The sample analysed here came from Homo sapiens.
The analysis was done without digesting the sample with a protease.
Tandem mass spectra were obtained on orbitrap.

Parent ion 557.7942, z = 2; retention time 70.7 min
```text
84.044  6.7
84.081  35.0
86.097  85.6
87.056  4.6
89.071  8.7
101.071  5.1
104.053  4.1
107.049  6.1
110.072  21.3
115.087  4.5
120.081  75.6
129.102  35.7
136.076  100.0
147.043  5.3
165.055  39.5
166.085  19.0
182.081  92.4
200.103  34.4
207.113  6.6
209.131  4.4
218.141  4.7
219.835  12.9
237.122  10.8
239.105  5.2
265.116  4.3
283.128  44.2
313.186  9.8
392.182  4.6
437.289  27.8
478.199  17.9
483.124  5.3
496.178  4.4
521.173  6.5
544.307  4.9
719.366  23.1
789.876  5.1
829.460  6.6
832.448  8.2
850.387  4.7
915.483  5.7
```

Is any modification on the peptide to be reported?
None.

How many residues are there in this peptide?
Residue count: 9.

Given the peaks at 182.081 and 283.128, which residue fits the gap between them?
Peak-to-peak difference 101.047; matches threonine (T), residue mass 101.048.

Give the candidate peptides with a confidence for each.
AQLKDYITY (confidence 0.99)

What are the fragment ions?
182.081 (y1), 283.128 (y2), 915.483 (y7), 200.103 (b2), 313.186 (b3), 719.366 (b6), 832.448 (b7), 265.116 (y2-H2O), 392.182 (int. DYI), 84.044 (imm Q-NH3), 84.081 (imm K-NH3), 86.097 (imm L/I), 101.071 (imm Q), 136.076 (imm Y)